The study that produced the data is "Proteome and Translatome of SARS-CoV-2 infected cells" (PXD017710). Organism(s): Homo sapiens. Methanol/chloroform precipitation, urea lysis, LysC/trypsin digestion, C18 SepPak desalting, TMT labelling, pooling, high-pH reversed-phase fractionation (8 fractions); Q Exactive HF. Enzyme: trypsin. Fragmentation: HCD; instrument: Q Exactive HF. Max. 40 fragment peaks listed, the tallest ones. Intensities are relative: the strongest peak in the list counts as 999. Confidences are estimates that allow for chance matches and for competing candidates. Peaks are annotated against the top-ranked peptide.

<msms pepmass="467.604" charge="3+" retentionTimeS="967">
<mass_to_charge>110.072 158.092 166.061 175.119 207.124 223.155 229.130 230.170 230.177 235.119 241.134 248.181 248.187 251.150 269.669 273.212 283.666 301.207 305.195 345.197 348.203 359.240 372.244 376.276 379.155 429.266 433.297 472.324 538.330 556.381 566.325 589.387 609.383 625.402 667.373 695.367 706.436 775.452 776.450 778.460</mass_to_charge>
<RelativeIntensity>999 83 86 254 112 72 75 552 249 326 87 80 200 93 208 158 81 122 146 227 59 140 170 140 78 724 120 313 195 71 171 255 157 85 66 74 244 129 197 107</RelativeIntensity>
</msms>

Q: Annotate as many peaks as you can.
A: 110.072 is imm. H | 158.092 is y1-NH3 | 175.119 is y1 | 207.124 is int PH-CO | 223.155 is int HL-CO | 229.130 is y2-NH3 | 230.170 is tag ion | 235.119 is int PH | 251.150 is int HL | 273.212 is a1 | 283.666 is b4 2+ | 301.207 is b1 | 305.195 is y5 2+ | 348.203 is int PHL | 359.240 is y3 | 372.244 is b2 | 429.266 is b3 | 472.324 is y4 | 538.330 is a4 | 566.325 is b4 | 609.383 is y5 | 667.373 is a5 | 695.367 is b5 | 706.436 is y6

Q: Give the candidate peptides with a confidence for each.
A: [+229.1629]-AAGHEPHLLAR
Estimated probability: 99%

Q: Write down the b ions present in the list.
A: b1, b2, b3, b4 and b5.

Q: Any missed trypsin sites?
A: No.

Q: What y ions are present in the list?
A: y1, y3, y4, y5 and y6.

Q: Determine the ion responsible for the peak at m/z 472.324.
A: You are looking at y4 at m/z 472.324, which corresponds to the last 4 residues (LLAR), charge 1+.